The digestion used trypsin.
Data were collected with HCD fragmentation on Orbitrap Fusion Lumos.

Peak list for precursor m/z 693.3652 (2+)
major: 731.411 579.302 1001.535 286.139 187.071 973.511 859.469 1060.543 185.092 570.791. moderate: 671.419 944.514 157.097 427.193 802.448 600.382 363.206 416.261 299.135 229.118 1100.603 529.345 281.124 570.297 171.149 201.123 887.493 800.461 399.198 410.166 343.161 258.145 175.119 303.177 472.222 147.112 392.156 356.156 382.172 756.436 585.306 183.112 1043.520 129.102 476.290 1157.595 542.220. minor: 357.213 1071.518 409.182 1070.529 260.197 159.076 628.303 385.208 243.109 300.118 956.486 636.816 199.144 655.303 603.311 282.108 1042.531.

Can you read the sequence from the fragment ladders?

For the precursor at m/z 693.3652 in charge state 2+, the neutral mass is 1384.716 Da.

Stepping through the y ions from the C-terminus, beginning from water plus a proton (19.018):
y1 175.119: +156.101 = R
y2 303.177: +128.058 = Q
y3 416.261: +113.084 = L/I
y4 529.345: +113.084 = L/I
y5 600.382: +71.037 = A
y6 671.419: +71.037 = A
y7 800.461: +129.042 = E
y8 887.493: +87.032 = S
y9 944.514: +57.021 = G
y10 1001.535: +57.021 = G
y11 1100.603: +99.068 = V
Between the last y ion and the whole peptide (MH+): 285.12 = an open gap

b ions read from the N-terminal end; the starting point is a proton (1.007):
b(n) 187.071: +186.064 = tentatively W, or A + D, or E + G, order unknown
b(n) 286.139: +99.068 = V
b(n) 385.208: +99.069 = V

Result: <186.064>VVGGSEAALLQR, incomplete where a mass is shown. Each L may be isoleucine.

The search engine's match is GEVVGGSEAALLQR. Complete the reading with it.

The gap of 186.064 is GE, calculated 186.064.
Peptide mass: 1384.731 Da (calculated).

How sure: 90%
Matched peaks:
* 159.076 = a2
* 175.119 = y1
* 187.071 = b2
* 258.145 = a3
* 286.139 = b3
* 303.177 = y2
* 357.213 = a4
* 385.208 = b4
* 416.261 = y3
* 529.345 = y4
* 600.382 = y5
* 671.419 = y6
* 800.461 = y7
* 887.493 = y8
* 944.514 = y9
* 1001.535 = y10
* 1100.603 = y11